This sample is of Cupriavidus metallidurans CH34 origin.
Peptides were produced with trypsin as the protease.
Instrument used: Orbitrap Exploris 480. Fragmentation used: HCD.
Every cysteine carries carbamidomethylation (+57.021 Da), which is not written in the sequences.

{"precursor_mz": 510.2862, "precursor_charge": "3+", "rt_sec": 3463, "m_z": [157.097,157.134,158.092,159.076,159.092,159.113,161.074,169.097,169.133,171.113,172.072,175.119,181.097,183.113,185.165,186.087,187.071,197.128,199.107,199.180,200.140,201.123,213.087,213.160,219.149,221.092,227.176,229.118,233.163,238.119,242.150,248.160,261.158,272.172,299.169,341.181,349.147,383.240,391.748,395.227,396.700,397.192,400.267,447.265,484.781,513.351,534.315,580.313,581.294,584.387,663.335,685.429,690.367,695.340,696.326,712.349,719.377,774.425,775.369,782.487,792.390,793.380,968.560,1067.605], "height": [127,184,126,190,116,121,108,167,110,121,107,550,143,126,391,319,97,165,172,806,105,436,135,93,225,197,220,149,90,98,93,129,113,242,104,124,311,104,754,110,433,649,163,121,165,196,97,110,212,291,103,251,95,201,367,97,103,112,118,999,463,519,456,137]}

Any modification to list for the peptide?
The answer is no.

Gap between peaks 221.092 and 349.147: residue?
The step is 128.055; glutamine (Q) has residue mass 128.059 and matches it.

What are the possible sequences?
1. YGQLVGEPTALKPR	firm

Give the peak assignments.
175.119 [y1], 272.172 [y2], 400.267 [y3], 513.351 [y4], 584.387 [y5], 685.429 [y6], 782.487 [y7], 391.748 [y7 2+], 968.560 [y9], 484.781 [y9 2+], 534.315 [y10 2+], 221.092 [b2], 349.147 [b3], 158.092 [y1-NH3], 383.240 [y3-NH3], 447.265 [y8-H2O 2+], 299.169 [int GQL]

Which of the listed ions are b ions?
b2 and b3.

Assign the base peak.
What appears at m/z 782.487 is y7, namely the last 7 residues (PTALKPR), charge 1+.

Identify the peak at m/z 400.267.
Peak at m/z 400.267, assigned y3: the last 3 residues (KPR), charge 1+.

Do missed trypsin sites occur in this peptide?
Missed cleavages: none.